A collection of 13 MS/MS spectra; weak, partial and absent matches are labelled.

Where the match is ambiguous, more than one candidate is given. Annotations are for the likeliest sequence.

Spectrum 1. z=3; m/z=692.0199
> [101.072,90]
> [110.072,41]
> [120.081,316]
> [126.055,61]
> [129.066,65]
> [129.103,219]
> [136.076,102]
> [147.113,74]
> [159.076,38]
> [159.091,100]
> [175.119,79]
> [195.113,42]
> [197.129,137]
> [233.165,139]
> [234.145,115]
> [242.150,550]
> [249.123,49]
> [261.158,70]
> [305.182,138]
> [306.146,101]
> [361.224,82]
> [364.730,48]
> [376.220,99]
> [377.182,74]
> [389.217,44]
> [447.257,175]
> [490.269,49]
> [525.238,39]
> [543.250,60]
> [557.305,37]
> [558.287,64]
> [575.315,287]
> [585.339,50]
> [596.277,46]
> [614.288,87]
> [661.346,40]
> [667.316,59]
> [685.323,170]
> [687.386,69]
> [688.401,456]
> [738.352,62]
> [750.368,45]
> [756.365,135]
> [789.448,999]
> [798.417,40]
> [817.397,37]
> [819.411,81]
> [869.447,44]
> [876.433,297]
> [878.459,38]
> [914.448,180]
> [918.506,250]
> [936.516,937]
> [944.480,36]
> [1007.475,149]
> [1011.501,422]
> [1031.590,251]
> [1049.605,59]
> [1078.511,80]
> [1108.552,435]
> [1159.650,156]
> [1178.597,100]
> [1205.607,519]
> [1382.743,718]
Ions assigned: PPPP internal at 389.217 | b8-H2O at 525.238 | b8 at 543.250 | b9-H2O at 596.277 | b9 at 614.288 | b10-H2O at 667.316 | b10 at 685.323 | b11-H2O at 738.352 | b11 at 756.365 | y7 at 817.397 | b12 at 869.447 | y8 at 914.448 | y9 at 1011.501 | y10 at 1108.552 | y11 at 1205.607
Interpretation: SGGGAAAAAAALPPPPPISEEKD
Confidence: high
Could also be: nothing close
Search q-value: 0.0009 | Source protein: Kinesin-like protein (Tb10.61.1750, Q388B7) | Residues: 366-388

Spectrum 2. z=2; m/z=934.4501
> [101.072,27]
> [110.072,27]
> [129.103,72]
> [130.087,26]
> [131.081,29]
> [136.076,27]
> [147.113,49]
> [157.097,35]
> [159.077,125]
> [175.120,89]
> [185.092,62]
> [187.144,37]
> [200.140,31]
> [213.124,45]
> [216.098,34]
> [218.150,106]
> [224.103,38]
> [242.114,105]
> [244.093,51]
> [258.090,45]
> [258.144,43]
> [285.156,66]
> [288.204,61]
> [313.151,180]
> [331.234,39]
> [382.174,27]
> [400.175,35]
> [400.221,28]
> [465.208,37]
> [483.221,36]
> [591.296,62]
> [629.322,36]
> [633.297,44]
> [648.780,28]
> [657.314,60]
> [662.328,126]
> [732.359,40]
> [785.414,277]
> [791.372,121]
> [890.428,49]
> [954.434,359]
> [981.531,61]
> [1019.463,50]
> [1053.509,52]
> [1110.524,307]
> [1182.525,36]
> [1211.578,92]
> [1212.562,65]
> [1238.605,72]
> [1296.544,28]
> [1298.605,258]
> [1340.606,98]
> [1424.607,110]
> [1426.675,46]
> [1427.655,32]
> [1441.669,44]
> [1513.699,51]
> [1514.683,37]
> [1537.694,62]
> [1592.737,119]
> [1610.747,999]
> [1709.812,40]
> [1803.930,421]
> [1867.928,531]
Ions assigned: GV-CO internal at 129.103 | a2 at 131.081 | immonium Y at 136.076 | GV internal at 157.097 | b2 at 159.077 | y1 at 175.120 | PS internal at 185.092 | SGA internal at 216.098 | PSG-H2O internal at 224.103 | PSG internal at 242.114 | b3 at 258.144 | y2 at 288.204 | PSGA internal at 313.151 | y3-NH3 at 400.221 | y4 at 591.296 | a8 at 629.322 | b8 at 657.314 | y5 at 662.328 | y6 at 791.372 | y7 at 954.434 | y8 at 1053.509 | y9 at 1110.524 | y10 at 1211.578 | y11 at 1298.605 | y13 at 1426.675 | y14 at 1513.699 | y15-H2O at 1592.737 | y15 at 1610.747 | y16 at 1709.812
Interpretation: SAVPSGASTGVYEAC(+71.04)ELR
Confidence: moderate
Could also be: nothing close

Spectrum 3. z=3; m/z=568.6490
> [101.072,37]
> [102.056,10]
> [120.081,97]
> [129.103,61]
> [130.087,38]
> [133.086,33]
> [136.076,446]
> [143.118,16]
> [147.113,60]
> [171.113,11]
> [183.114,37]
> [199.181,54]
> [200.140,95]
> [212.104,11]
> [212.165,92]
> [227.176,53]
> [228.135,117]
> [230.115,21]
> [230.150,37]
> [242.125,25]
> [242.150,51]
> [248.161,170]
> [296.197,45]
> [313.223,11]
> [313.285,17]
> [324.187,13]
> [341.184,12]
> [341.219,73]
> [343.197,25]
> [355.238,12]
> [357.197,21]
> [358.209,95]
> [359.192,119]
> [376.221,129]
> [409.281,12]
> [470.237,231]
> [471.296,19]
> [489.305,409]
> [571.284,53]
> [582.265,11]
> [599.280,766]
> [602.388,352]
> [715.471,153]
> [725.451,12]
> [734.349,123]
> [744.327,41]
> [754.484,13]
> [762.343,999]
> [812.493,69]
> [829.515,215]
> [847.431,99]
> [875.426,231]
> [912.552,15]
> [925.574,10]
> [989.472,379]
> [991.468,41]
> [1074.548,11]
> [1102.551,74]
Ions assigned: immonium Q at 101.072 | immonium E at 102.056 | y1-H2O at 129.103 | y1-NH3 at 130.087 | immonium Y at 136.076 | y1 at 147.113 | LL-CO internal at 199.181 | LN-CO internal at 200.140 | QT-H2O internal at 212.104 | LL internal at 227.176 | LN internal at 228.135 | QT internal at 230.115 | y2-H2O at 230.150 | b2 at 242.125 | LQ internal at 242.150 | y2 at 248.161 | LNL internal at 341.219 | LQT internal at 343.197 | y3-H2O at 358.209 | y3-NH3 at 359.192 | y3 at 376.221 | b4 at 470.237 | y4-H2O at 471.296 | y4 at 489.305 | a5 at 571.284 | b5 at 599.280 | y5 at 602.388 | y6 at 715.471 | a6 at 734.349 | b6-H2O at 744.327 | b6 at 762.343 | y7-NH3 at 812.493 | y7 at 829.515 | a7 at 847.431 | b7 at 875.426 | y8-NH3 at 925.574 | b8 at 989.472 | b9 at 1102.551
Interpretation: (+27.99)-GRIDEYLNLLLQTK
Confidence: high
Could also be: nothing close
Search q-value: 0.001 | Source protein: Variant surface glycoprotein MITAT 1.2 (P26332) | Residues: 129-142

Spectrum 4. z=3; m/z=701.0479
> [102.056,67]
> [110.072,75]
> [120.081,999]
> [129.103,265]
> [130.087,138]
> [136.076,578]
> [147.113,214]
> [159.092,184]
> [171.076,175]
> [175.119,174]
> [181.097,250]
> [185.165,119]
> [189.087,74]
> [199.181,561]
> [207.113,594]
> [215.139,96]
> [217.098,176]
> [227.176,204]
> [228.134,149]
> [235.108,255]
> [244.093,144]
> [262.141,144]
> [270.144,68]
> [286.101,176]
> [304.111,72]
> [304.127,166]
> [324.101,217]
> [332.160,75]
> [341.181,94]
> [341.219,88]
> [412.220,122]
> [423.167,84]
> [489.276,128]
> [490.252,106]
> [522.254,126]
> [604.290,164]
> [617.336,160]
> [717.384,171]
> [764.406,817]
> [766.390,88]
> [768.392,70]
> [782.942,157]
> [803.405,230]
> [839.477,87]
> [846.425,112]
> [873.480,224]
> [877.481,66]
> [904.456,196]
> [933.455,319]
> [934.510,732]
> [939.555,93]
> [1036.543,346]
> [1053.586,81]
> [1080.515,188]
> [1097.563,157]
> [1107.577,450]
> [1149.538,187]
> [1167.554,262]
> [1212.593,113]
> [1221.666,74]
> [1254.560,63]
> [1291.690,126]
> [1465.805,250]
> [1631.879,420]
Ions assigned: immonium E at 102.056 | y1-H2O at 129.103 | y1-NH3 at 130.087 | immonium Y at 136.076 | y1 at 147.113 | a2 at 199.181 | b2 at 227.176 | PTA internal at 270.144 | PTAA internal at 341.181 | b3 at 341.219 | PTAAA internal at 412.220 | y14++ at 717.384 | y8 at 873.480 | y9 at 1036.543 | y10 at 1107.577 | y12 at 1291.690 | y16 at 1631.879
Interpretation: IINEPTAAAIAYGLNK(+57.02)AGEK
Confidence: very low
Could also be: nothing close

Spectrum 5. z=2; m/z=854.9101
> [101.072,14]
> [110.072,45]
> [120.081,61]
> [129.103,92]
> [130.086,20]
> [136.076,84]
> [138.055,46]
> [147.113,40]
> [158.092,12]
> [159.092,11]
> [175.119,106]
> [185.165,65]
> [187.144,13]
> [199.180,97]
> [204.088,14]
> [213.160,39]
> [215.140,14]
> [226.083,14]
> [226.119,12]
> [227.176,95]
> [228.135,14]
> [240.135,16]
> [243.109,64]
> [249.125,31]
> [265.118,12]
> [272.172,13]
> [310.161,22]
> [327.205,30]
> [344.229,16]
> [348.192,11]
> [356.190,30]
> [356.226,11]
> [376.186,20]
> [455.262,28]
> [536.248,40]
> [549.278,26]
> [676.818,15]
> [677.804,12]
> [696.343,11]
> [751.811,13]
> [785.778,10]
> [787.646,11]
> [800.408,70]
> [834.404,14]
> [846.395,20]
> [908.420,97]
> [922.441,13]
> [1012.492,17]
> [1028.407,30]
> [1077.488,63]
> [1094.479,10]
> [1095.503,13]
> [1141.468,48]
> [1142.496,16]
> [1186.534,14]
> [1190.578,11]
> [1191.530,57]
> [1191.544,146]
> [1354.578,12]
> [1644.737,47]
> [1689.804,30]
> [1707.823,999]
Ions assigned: immonium Q at 101.072 | y1-H2O at 129.103 | y1-NH3 at 130.086 | y1 at 147.113 | a2 at 185.165 | b2 at 213.160 | b3 at 327.205 | y3 at 348.192 | b4 at 455.262 | y5 at 536.248 | precursor-NH3++ at 846.395 | y9 at 1028.407 | y10-CH4SO at 1077.488 | y11-CH4SO at 1190.578
Interpretation: VINQILTEM(+15.99)DGMNSK
Confidence: moderate
Could also be: nothing close

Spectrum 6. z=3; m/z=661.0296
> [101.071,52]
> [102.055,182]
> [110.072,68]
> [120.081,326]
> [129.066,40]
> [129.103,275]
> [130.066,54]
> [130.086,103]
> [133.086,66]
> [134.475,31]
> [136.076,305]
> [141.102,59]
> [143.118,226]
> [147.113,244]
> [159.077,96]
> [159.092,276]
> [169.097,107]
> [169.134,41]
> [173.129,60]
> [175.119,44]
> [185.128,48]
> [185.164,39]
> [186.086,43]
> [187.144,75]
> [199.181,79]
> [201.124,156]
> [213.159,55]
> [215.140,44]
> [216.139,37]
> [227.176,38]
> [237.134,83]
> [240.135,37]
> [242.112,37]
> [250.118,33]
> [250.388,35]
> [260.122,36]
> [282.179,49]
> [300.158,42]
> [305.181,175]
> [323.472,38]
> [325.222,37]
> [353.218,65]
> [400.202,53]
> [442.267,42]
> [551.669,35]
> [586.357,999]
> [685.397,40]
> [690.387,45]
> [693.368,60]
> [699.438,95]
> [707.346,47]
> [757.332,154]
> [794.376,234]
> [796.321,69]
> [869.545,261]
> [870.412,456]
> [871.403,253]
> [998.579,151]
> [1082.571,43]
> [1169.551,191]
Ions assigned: immonium Q at 101.071 | immonium E at 102.055 | immonium H at 110.072 | y1-H2O at 129.103 | y1-NH3 at 130.086 | immonium Y at 136.076 | PA-CO internal at 141.102 | y1 at 147.113 | AS internal at 159.077 | PA internal at 169.097 | AI internal at 185.128 | QG internal at 186.086 | LL-CO internal at 199.181 | y4-NH3++ at 201.124 | LL internal at 227.176 | b2 at 237.134 | LPA internal at 282.179 | y3 at 305.181 | PAIA internal at 353.218 | b3 at 400.202 | y6 at 586.357 | y14-NH3++ at 690.387 | y7 at 699.438 | b7 at 757.332 | y9 at 869.545 | b8 at 870.412 | y10 at 998.579 | b11 at 1169.551
Interpretation: VHYQGN(+0.98)GLLEGLLPAIASK
Confidence: high
Could also be: VHYQ(+0.98)GNGLLEGLLPAIASK [very low]
The peaks do not settle the modification site.
Source protein: Aminopeptidase (Tb11.02.1070, Q386F5) | Residues: 547-565

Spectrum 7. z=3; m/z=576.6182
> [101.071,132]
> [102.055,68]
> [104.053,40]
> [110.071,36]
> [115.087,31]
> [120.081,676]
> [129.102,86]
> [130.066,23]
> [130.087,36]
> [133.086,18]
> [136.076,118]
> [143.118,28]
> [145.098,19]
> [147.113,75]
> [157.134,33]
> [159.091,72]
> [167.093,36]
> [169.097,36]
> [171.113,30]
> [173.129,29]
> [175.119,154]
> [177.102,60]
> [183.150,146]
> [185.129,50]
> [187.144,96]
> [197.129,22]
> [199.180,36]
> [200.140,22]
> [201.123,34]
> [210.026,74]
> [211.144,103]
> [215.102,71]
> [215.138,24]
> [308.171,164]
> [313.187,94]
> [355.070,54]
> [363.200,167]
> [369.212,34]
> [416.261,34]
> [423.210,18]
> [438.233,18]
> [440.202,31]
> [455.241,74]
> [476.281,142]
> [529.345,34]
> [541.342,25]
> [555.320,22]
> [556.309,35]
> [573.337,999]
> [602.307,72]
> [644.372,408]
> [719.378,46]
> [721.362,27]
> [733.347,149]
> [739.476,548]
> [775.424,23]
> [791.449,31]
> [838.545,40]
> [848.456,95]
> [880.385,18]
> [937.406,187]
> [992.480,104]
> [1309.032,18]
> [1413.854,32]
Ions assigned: immonium M at 104.053 | immonium H at 110.071 | immonium F at 120.081 | a1 at 143.118 | AP internal at 169.097 | b1 at 171.113 | y1 at 175.119 | PL-CO internal at 183.150 | LT-CO internal at 187.144 | LT-H2O internal at 197.129 | PL internal at 211.144 | LT internal at 215.138 | b2 at 308.171 | y3 at 363.200 | b3 at 455.241 | y4 at 476.281 | y5-H2O at 555.320 | y5-NH3 at 556.309 | y5 at 573.337 | b4 at 602.307 | y6 at 644.372 | b5 at 733.347 | y7 at 791.449 | y8 at 848.456 | b6 at 880.385 | b7 at 937.406
Interpretation: (+57.02)-LHFFMM(+15.99)GFAPLTSR
Confidence: low
Could also be: LH(+57.02)FFMM(+15.99)GFAPLTSR [very low]
The peaks do not settle the modification site.
Source protein: Tubulin beta chain (TB927.1.2330, Q4GYY6) | Residues: 263-276

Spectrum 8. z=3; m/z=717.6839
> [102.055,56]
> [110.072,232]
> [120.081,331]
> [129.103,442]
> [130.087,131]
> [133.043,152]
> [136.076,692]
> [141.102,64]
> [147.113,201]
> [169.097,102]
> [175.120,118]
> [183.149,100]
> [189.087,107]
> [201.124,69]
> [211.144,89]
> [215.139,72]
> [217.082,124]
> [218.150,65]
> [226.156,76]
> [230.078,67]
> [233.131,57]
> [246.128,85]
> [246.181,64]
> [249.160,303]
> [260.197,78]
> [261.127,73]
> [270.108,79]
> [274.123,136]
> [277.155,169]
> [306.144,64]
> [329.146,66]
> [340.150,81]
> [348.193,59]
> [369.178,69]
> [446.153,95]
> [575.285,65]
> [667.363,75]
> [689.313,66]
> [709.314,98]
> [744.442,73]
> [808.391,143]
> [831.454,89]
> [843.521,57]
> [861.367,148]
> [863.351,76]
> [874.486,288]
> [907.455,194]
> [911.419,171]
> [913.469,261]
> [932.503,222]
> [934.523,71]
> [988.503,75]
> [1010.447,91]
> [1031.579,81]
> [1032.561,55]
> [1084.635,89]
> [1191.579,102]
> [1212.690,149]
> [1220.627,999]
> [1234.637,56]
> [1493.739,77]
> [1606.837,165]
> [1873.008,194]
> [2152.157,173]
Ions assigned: y1-H2O at 129.103 | y1-NH3 at 130.087 | immonium C(cam) at 133.043 | y1 at 147.113 | a2 at 233.131 | y2 at 260.197 | b2 at 261.127 | b6 at 689.313 | y8 at 831.454 | b8 at 861.367 | y9 at 932.503 | y10 at 1031.579
Interpretation: M(+15.99)LVDDVGDVC(+57.02)VTNDGATILK
Confidence: high
Could also be: nothing close
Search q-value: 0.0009 | Source protein: T-complex protein 1 subunit alpha (Tb11.01.8510, Q381B0) | Residues: 1-20

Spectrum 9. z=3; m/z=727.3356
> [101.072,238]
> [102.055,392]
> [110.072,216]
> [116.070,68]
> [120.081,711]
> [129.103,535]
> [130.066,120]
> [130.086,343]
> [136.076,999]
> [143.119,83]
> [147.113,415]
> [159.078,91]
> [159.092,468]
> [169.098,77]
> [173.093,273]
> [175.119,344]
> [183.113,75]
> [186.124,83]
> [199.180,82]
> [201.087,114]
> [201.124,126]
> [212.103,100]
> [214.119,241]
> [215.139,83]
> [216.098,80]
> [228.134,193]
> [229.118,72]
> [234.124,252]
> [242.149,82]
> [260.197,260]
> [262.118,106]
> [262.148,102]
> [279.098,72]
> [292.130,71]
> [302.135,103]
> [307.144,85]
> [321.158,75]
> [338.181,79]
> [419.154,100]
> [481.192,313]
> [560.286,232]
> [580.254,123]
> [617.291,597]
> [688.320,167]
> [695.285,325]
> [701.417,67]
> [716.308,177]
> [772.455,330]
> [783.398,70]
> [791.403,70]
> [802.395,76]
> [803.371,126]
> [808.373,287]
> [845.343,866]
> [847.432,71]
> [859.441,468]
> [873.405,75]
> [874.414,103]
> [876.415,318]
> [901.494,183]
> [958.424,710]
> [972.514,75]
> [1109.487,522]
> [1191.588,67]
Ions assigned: immonium E at 102.055 | immonium H at 110.072 | y1-H2O at 129.103 | y1-NH3 at 130.086 | immonium Y at 136.076 | y1 at 147.113 | DSV internal at 302.135 | y2 at 307.144 | y3 at 481.192 | y4 at 580.254 | y5 at 695.285 | b7 at 716.308 | y6 at 808.373 | b8 at 845.343 | b9 at 958.424 | y9 at 1109.487
Interpretation: GHYTEGAELIDSVLDVC(+71.04)C(+57.02)K
Confidence: high
Could also be: nothing close
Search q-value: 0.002 | Source protein: Tubulin beta chain (TB927.1.2330, Q4GYY6) | Residues: 104-122

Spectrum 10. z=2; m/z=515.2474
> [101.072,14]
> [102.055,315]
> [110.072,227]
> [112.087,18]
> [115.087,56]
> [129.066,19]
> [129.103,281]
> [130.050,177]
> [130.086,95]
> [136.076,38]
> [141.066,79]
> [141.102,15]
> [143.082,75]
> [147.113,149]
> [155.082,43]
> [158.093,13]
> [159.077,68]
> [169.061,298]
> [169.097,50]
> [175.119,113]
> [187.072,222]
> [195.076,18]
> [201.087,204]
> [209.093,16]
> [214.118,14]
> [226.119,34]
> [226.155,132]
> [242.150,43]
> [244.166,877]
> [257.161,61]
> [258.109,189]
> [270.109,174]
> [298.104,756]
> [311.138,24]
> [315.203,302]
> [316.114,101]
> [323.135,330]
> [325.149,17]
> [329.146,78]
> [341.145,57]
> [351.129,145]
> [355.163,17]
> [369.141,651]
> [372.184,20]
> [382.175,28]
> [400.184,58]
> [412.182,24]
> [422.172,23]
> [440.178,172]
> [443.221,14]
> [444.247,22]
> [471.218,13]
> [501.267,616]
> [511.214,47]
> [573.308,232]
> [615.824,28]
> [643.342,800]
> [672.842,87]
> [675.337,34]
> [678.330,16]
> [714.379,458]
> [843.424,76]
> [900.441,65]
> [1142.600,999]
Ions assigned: immonium E at 102.055 | y1-H2O at 129.103 | y1-NH3 at 130.086 | y1 at 147.113 | a2 at 159.077 | b2-H2O at 169.061 | b2 at 187.072 | AAA internal at 214.118 | y2-H2O at 226.155 | y2 at 244.166 | b3 at 258.109 | EGE-H2O internal at 298.104 | b4-H2O at 311.138 | y3 at 315.203 | EGE internal at 316.114 | b4 at 329.146 | GEAP internal at 355.163 | b5-H2O at 382.175 | b5 at 400.184 | y4 at 444.247 | y5 at 501.267 | b6-H2O at 511.214 | y9 at 843.424
Interpretation: GEAAAEGEAPK
Confidence: very high
Could also be: nothing close
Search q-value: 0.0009 | Source protein: DUF4201 domain-containing protein (Tb11.02.0210, Q386P9)

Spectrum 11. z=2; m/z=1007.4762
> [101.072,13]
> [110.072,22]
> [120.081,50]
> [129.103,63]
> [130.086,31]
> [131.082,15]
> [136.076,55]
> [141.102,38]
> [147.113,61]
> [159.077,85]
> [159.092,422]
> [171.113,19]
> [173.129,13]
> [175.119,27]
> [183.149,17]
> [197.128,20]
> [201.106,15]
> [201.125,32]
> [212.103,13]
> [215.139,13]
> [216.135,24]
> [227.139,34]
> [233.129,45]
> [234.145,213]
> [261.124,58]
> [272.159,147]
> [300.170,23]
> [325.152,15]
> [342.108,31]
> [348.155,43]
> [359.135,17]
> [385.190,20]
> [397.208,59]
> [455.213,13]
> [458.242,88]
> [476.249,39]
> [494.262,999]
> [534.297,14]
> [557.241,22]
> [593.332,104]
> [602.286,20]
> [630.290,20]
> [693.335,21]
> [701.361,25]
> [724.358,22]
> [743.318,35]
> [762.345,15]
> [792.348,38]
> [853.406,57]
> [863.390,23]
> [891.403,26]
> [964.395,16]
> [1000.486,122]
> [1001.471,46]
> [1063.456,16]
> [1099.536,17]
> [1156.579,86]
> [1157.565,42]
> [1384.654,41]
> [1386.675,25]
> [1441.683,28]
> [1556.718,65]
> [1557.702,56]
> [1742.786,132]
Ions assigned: immonium F at 120.081 | y1-H2O at 129.103 | y1-NH3 at 130.086 | a2 at 131.082 | immonium Y at 136.076 | y1 at 147.113 | b2 at 159.077 | immonium W at 159.092 | VP internal at 197.128 | y2-H2O at 216.135 | PY-CO internal at 233.129 | y2 at 234.145 | PY internal at 261.124 | b3 at 272.159 | IW internal at 300.170 | PYS internal at 348.155 | WN(+0.98)G internal at 359.135 | PMGV internal at 385.190 | y3 at 397.208 | b4 at 458.242 | y4-H2O at 476.249 | y4 at 494.262 | y5 at 593.332 | b6 at 630.290 | y6 at 724.358 | y7 at 853.406 | y15-NH3++ at 863.390 | y8 at 1000.486 | y9 at 1099.536 | y10 at 1156.579 | y12 at 1384.654 | y13 at 1441.683 | y14 at 1556.718 | y15 at 1742.786
Interpretation: SAIWN(+0.98)GPMGVFEMVPYSK
Confidence: very high
Could also be: nothing close
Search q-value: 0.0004

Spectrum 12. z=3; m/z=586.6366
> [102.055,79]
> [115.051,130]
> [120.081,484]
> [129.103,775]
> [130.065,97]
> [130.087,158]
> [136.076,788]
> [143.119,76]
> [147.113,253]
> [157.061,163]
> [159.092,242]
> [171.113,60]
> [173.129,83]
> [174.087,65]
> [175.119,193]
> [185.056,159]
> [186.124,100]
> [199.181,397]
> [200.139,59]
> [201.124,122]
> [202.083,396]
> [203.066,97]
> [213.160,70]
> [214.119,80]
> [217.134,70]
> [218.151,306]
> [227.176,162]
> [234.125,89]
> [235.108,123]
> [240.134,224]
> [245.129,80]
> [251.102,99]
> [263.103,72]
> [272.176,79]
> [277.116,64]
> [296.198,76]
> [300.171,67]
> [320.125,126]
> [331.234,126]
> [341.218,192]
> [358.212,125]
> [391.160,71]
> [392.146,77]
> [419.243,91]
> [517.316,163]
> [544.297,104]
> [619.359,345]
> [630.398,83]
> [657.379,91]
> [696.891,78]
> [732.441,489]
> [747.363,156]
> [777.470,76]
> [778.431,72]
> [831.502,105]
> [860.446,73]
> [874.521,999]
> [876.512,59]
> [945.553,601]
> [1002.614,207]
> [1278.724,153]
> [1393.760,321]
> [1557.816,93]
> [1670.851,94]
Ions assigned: immonium E at 102.055 | immonium F at 120.081 | y1-H2O at 129.103 | y1-NH3 at 130.087 | immonium Y at 136.076 | y1 at 147.113 | immonium W at 159.092 | a2 at 174.087 | b2-NH3 at 185.056 | y2-H2O at 200.139 | y2-NH3 at 201.124 | b2 at 202.083 | PF-CO internal at 217.134 | y2 at 218.151 | PF internal at 245.129 | LW-CO internal at 272.176 | FE internal at 277.116 | LW internal at 300.171 | y3 at 331.234 | PFL internal at 358.212 | NFE internal at 391.160 | y4 at 517.316 | PFLW internal at 544.297 | y5 at 630.398 | PFLWL internal at 657.379 | y11++ at 696.891 | y6 at 777.470 | y7 at 874.521 | y8 at 1002.614 | y10 at 1278.724
Interpretation: SNYNFEKPFLWLAK via the M+1 peak
Confidence: low
Could also be: SN(+0.98)YNFEKPFLWLAK [very low]; SNYN(+0.98)FEKPFLWLAK [very low]
Source protein: GTP-binding nuclear protein (Tb03.27F10.90, Q57WZ3) | Residues: 155-168

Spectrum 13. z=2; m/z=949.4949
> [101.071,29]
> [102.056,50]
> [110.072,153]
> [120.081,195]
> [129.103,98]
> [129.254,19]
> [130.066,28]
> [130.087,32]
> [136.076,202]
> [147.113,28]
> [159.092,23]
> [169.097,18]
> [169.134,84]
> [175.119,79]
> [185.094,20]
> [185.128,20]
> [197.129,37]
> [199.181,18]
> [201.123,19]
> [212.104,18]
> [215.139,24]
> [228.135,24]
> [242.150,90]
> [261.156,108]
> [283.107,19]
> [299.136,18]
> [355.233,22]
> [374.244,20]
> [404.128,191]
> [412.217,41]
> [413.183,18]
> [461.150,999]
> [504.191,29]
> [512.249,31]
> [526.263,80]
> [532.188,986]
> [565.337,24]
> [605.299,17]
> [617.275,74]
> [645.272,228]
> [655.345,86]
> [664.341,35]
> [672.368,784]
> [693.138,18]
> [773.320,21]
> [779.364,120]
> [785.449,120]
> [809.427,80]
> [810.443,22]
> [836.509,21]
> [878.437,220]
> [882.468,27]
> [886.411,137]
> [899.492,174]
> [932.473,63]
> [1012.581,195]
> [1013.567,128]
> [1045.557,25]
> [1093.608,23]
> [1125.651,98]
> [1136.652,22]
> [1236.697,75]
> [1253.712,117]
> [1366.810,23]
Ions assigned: immonium Q at 101.071 | y1-H2O at 129.103 | y1-NH3 at 130.087 | immonium Y at 136.076 | y1 at 147.113 | PS internal at 185.094 | AI internal at 185.128 | IN internal at 228.135 | IQ internal at 242.150 | y2 at 261.156 | PSN internal at 299.136 | IQI internal at 355.233 | y3 at 374.244 | b3 at 404.128 | NLPS internal at 412.217 | b4 at 461.150 | a5 at 504.191 | PSNLN internal at 526.263 | b5 at 532.188 | a6 at 617.275 | b6 at 645.272 | y6-NH3 at 655.345 | y6 at 672.368 | b7 at 773.320 | y7 at 785.449 | y8-NH3 at 882.468 | b8 at 886.411 | y8 at 899.492 | y9 at 1012.581 | y10 at 1125.651 | y11-NH3 at 1236.697 | y11 at 1253.712 | y12 at 1366.810
Interpretation: C(+39.99)PYGAIQIINLPSNLNK
Confidence: moderate
Could also be: nothing close

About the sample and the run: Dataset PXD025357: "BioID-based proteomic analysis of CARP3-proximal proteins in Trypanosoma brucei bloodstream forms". Sample source (organism): Trypanosoma brucei. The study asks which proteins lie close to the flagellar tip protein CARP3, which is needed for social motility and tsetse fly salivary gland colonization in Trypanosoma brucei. Proteins were subjected to digestion with trypsin. The mass spectrometer was Q Exactive. Fragment peaks have been charge-reduced to 1+ wherever their charge could be determined.